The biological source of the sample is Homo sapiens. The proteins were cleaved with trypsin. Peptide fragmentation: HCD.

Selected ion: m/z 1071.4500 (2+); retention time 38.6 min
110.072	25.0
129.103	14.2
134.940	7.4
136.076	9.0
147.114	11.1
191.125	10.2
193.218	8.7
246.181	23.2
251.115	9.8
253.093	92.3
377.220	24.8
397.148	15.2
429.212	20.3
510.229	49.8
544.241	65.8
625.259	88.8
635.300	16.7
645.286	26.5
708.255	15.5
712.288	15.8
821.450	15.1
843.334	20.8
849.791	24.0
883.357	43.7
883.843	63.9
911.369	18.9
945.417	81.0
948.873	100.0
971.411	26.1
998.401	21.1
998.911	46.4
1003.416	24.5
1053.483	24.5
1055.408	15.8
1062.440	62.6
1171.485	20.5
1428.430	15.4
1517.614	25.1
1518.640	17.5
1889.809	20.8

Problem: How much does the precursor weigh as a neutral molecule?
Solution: 2140.885 Da, i.e. (m/z − 1.00728) × 2.

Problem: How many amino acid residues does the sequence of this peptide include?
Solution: The peptide has 18 residues.

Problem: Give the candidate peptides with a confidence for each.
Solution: HDSGLDSMKDEEYEQ(deam)MVK
Estimated probability: 0.99

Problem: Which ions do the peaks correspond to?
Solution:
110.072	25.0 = imm. H
129.103	14.2 = y1-H2O
134.940	7.4 = ?
136.076	9.0 = imm. Y
147.114	11.1 = y1
191.125	10.2 = ?
193.218	8.7 = ?
246.181	23.2 = y2
251.115	9.8 = ?
253.093	92.3 = b2
377.220	24.8 = y3
397.148	15.2 = b4
429.212	20.3 = ?
510.229	49.8 = b5
544.241	65.8 = ?
625.259	88.8 = b6
635.300	16.7 = y5
645.286	26.5 = ?
708.255	15.5 = ?
712.288	15.8 = b7
821.450	15.1 = ?
843.334	20.8 = b8
849.791	24.0 = ?
883.357	43.7 = b15 2+
883.843	63.9 = ?
911.369	18.9 = ?
945.417	81.0 = y16 2+
948.873	100.0 = b16 2+
971.411	26.1 = b9
998.401	21.1 = b17 2+
998.911	46.4 = b17 2+ isotope
1003.416	24.5 = ?
1053.483	24.5 = ?
1055.408	15.8 = ?
1062.440	62.6 = prec-H2O 2+
1171.485	20.5 = y9
1428.430	15.4 = ?
1517.614	25.1 = ?
1518.640	17.5 = ?
1889.809	20.8 = y16

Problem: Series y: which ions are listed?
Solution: y1, y2, y3, y5, y9 and y16.

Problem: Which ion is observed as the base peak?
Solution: m/z 948.873 = b16 2+; the first 16 residues (HDSGLDSMKDEEYEQM), charge 2+.

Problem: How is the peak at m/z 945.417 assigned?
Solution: m/z 945.417 = y16 2+; the last 16 residues (SGLDSMKDEEYEQMVK), charge 2+.

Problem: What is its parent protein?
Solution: NF-kappa-B inhibitor alpha (NFKBIA, P25963), residues 30 to 47.